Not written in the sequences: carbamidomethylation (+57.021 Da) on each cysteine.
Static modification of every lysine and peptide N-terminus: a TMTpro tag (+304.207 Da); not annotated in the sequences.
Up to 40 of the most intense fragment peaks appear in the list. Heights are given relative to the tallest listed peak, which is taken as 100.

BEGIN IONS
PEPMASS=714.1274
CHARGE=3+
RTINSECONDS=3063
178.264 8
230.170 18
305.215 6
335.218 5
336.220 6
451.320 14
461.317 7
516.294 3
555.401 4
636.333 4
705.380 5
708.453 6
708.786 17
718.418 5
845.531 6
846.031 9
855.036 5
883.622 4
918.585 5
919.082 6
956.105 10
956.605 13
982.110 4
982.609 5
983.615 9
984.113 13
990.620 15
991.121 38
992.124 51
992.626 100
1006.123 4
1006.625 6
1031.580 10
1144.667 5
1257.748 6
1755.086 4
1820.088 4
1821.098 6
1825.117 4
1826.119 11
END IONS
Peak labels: 305.215 [tag ion] | 451.320 [y1] | 461.317 [b1] | 516.294 [b6^2] | 555.401 [y4^2] | 708.453 [p-NH3^3] | 718.418 [b3] | 845.531 [b9^2] | 846.031 [b9^2 isotope] | 883.622 [y2] | 1031.580 [b6] | 1144.667 [b7] | 1257.748 [b8]
Top hit: RQEALELIKK [near certain]
Elemental formula: C78[13C]21H173N19[15N]6O25
Mass error: +2.0 ppm
Cleavages seen: 6 of 9
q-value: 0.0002
Measured neutral mass: 2139.360 Da

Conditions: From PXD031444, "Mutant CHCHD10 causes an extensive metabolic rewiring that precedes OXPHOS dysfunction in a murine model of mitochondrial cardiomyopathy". Sample organism: Mus musculus. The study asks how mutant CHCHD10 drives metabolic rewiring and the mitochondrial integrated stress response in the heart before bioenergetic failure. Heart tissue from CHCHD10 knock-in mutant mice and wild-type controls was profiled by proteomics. Sample details: material: heart. Cleaved with trypsin. Measured on Orbitrap Fusion Lumos (HCD).